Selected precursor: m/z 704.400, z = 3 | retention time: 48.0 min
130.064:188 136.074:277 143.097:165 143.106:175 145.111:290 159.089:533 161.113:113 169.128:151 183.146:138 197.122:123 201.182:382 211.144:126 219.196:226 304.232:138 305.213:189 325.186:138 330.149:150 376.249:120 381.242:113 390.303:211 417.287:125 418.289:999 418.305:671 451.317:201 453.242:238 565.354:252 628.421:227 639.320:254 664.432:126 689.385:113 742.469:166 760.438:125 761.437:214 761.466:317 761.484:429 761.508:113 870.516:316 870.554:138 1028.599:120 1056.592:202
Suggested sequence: [iTRAQ8plex]-LPLNQWMYPVNK[iTRAQ8plex]
Certainty: secure
Also possible: none
Mods: an iTRAQ 8-plex tag on the N-terminus and an iTRAQ 8-plex tag on K12
Chemical formula: C85[13C]14H155N23[15N]2O23S
Share of listed intensity explained: 55%
Protein: ABC transporter substrate-binding protein (TEU_08155, A0A097QV15)
Position in protein: 285-296
Taxon: Thermococcus eurythermalis
Stretches of unproven order: P2-L3, M7-Y8
Fragment ions:
- imm Y, 136.074
- imm W, 159.089
- int. PL-CO, 183.146
- int. PL, 211.144
- cleaved tag, 305.213
- int. PLN, 325.186
- y4++, 381.242
- a1, 390.303
- b1, 418.289
- y1, 451.317
- int. PLNQ, 453.242
- y2, 565.354
- b3, 628.421
- int. PLNQW, 639.320
- y3, 664.432
- b4, 742.469
- y4, 761.484
- b5, 870.554
- a6, 1028.599
- b6, 1056.592

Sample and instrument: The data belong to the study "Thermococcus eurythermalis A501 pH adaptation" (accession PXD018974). Sample source (organism): Thermococcus eurythermalis. Conditions of this sample: strain: A501; material: cells; medium: Thermococcales rich medium; time: mid-exponential phase; mixed conditions: pH 4, pH 7 (control), pH 9; genome: CP008887-CP008888. The protease used was trypsin. The spectra were recorded on TripleTOF 5600.